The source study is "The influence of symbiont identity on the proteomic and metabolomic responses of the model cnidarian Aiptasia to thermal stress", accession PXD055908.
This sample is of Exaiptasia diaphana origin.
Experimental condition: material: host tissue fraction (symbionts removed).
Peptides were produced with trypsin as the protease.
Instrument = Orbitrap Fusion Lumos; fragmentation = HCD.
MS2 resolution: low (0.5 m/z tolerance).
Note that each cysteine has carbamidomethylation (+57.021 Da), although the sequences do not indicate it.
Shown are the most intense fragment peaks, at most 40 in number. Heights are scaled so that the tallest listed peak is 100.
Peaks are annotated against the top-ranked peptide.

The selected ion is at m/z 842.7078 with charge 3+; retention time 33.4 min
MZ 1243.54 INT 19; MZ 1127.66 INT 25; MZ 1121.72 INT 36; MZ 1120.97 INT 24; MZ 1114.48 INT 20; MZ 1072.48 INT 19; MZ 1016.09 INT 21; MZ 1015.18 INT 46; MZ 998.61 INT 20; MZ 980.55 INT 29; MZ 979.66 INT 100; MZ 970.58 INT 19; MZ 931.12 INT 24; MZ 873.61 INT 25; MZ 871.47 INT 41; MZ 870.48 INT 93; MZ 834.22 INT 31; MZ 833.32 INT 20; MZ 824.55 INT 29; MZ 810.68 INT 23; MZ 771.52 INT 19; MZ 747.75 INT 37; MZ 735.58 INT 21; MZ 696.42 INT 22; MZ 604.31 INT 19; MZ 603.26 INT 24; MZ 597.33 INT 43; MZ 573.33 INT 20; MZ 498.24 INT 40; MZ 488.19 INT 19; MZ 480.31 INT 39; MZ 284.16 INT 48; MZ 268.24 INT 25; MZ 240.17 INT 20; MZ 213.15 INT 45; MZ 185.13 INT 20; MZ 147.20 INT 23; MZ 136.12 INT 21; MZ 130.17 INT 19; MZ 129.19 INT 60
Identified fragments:
129.19	y1-H2O
147.20	y1
268.24	b3-H2O
284.16	y2
480.31	b5-H2O
498.24	b5
573.33	y4
747.75	y19³⁺
870.48	y7
871.47	y7 13C
873.61	y14²⁺
931.12	y15²⁺
970.58	y16-H2O²⁺
979.66	y16²⁺
998.61	y8
1015.18	y17²⁺
1072.48	y18²⁺
1120.97	y19²⁺
1127.66	y9
Likeliest peptide: ATLPDAPDCDDIDEKPTVCEHK (0.99)
Modified residues: only the fixed ones
Molecular formula: C104H164N28O41S2
Protein: Uncharacterized protein (A0A913YK56)
Residues: 2640-2661